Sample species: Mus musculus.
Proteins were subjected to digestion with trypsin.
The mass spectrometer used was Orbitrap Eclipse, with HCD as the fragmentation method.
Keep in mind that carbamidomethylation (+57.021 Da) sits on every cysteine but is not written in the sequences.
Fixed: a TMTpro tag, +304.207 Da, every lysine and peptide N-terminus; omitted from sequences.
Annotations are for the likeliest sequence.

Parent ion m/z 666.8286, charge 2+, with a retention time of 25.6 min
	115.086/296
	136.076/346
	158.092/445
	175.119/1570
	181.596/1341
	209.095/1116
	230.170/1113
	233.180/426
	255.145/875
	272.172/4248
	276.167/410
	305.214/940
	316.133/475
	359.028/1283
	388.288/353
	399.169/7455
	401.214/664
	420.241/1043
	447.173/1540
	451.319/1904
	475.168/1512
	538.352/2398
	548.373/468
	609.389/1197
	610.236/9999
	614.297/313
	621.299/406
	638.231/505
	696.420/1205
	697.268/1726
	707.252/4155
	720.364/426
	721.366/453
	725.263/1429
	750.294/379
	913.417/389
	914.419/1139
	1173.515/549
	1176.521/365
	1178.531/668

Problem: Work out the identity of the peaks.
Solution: 158.092 -> y1-NH3 | 175.119 -> y1 | 255.145 -> y2-NH3 | 272.172 -> y2 | 305.214 -> cleaved tag | 401.214 -> y3 | 420.241 -> b1 | 720.364 -> b3 | 913.417 -> y7

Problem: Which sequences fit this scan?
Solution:
#1 DWNPDEPR 0.98

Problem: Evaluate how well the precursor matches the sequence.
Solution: Theoretical m/z = 666.8288, thus error = -0.3 ppm.

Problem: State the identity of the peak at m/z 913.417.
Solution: m/z 913.417 is assigned as y7, that is, the last 7 residues (WNPDEPR), charge 1+.